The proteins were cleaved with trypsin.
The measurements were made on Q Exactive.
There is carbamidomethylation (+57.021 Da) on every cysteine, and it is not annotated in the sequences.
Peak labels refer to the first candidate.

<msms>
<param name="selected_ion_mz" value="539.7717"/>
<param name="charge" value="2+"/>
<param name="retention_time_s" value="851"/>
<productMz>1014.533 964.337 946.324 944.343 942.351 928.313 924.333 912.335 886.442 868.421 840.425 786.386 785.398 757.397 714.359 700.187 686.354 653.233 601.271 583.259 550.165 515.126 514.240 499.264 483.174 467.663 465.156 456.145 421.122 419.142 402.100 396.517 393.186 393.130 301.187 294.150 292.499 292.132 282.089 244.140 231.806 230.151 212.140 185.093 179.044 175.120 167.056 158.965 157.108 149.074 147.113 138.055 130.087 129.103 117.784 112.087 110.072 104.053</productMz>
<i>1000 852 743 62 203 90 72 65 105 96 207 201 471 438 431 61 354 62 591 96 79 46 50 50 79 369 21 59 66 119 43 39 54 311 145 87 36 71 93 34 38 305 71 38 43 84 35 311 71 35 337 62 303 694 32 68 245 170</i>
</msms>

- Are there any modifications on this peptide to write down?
  Yes, this peptide has oxidation on M8.

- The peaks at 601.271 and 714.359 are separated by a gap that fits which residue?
  The residue mass of leucine or isoleucine (L/I) is 113.084, which matches the gap of 113.088.

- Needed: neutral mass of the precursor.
  A neutral mass of 1077.529 Da follows from (m/z − 1.00728) × 2.

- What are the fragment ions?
  - y1 +K, 147.113
- y2 +M[+15.9949], 294.150
- b4, 514.240
- b5 +S, 601.271
- b6 +L, 714.359
- b7 +A, 785.398
- y1-18, 129.103
- y1-17, 130.087
- y2-64, 230.151
- y3-64, 301.187
- b5-18, 583.259
- b5-18^2+, 292.132
- a7, 757.397
- Imm-M, 104.053
- Imm-R-17, 112.087

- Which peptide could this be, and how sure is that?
  RNENSLAM[+15.9949]K (confidence 99%)

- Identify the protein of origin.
  Serine--tRNA ligase (serS, A0AA87TG11, Treponema medium), residues 51 to 59.

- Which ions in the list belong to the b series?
  b4, b5, b6 and b7.

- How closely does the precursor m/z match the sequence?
  Calculated m/z 539.7691 implies an error of +4.8 ppm.